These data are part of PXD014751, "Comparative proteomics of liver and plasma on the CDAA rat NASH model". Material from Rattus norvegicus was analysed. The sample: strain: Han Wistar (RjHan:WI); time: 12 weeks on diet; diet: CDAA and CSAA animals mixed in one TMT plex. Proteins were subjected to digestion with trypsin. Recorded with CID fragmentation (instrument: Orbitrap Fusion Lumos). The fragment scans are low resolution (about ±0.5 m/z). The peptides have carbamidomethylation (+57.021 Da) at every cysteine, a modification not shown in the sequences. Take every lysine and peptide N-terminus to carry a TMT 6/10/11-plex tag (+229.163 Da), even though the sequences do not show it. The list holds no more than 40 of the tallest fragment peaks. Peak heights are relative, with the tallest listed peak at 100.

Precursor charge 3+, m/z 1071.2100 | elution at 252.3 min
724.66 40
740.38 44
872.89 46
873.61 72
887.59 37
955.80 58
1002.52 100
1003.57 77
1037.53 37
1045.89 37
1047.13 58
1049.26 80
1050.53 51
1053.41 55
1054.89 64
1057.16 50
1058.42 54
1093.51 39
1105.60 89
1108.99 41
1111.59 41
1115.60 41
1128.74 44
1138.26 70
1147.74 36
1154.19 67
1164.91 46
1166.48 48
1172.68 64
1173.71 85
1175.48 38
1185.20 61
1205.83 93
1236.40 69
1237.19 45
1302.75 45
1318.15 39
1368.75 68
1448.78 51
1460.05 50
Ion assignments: [(740.38, "y6"), (887.59, "y7"), (1002.52, "y8"), (1115.60, "y9"), (1172.68, "y10"), (1093.51, "b9"), (1049.26, "b18++"), (1105.60, "b19++"), (1318.15, "b22++"), (1368.75, "b23++"), (1448.78, "y12 or b12")]
Top hit: TLSSSTQ[Deamidated]ASLEIDSLFEGIDFYTSITR (prob. 45%); or TLSSSTQASLEIDSLFEGIDFYTSITR as its M+1 isotope (prob. 35%)
The extra dalton could be deamidation or an isotope peak.
Precursor neutral mass: 3210.608 Da